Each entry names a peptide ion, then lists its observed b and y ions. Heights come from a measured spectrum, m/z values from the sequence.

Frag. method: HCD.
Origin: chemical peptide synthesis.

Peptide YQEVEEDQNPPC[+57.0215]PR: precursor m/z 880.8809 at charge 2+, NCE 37
| 626.3079 | 100 | = y5
| 292.1292 | 43 | = b2
| 868.4094 | 31 | = y7
| 1241.5215 | 29 | = y10
| 421.1718 | 27 | = b3
| 272.1717 | 18 | = y2
| 1340.5900 | 18 | = y11
| 1469.6326 | 18 | = y12
| 1112.4789 | 17 | = y9
| 983.4363 | 16 | = y8
| 529.2551 | 15 | = y4
| 740.3508 | 15 | = y6
| 175.1190 | 4 | = y1
| 432.2024 | 3 | = y3
| 520.2402 | 1 | = b4

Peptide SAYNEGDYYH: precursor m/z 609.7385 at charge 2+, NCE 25
| 654.2518 | 100 | = y5
| 897.3373 | 93 | = y7
| 530.7040 | 81 | = y8++
| 783.2944 | 61 | = y6
| 1060.4006 | 45 | = y8
| 159.0764 | 39 | = b2
| 156.0768 | 24 | = y1
| 322.1397 | 24 | = b3
| 482.2034 | 19 | = y3
| 319.1401 | 16 | = y2
| 565.2253 | 15 | = b5
| 597.2303 | 13 | = y4
| 436.1827 | 9 | = b4
| 566.2225 | 8 | = y9++
| 449.1723 | 6 | = y7++
| 737.2737 | 1 | = b7
| 1131.4377 | 1 | = y9
| 622.2467 | 1 | = b6
| 900.3370 | 1 | = b8
| 1063.4004 | 1 | = b9

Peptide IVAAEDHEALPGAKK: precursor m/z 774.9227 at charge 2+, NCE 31
| 500.3191 | 100 | = y5
| 1049.5262 | 84 | = b10
| 668.8464 | 83 | = y13++
| 1336.6855 | 53 | = y13
| 936.4421 | 43 | = b9
| 213.1598 | 43 | = b2
| 813.4828 | 27 | = y8
| 865.4050 | 25 | = b8
| 284.1969 | 24 | = b3
| 718.3806 | 24 | = y14++
| 950.5418 | 22 | = y9
| 599.3035 | 21 | = b6
| 736.3624 | 21 | = b7
| 1065.5687 | 20 | = y10
| 1194.6113 | 19 | = y11
| 355.2340 | 18 | = b4
| 1265.6484 | 16 | = y12
| 147.1128 | 14 | = y1

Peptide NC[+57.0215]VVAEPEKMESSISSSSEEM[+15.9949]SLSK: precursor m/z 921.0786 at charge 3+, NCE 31
| 275.0808 | 100 | = b2
| 374.1493 | 79 | = b3
| 1187.5096 | 62 | = y11
| 1013.4456 | 35 | = y9
| 1100.4775 | 33 | = y10
| 473.2177 | 31 | = b4
| 926.4135 | 28 | = y8
| 234.1448 | 27 | = y2
| 1044.9692 | 25 | = y19++
| 1194.5432 | 21 | = y22++
| 434.2609 | 20 | = y4
| 710.3389 | 17 | = y6
| 839.3815 | 16 | = y7
| 673.2974 | 16 | = b6
| 147.1128 | 15 | = y1
| 1287.5708 | 14 | = b11
| 544.2548 | 10 | = b5
| 644.2890 | 9 | = b11++
| 581.2963 | 9 | = y5
| 1300.5936 | 8 | = y12
| 1145.0090 | 7 | = y21++
| 1474.6577 | 7 | = y14
| 1027.4877 | 7 | = b9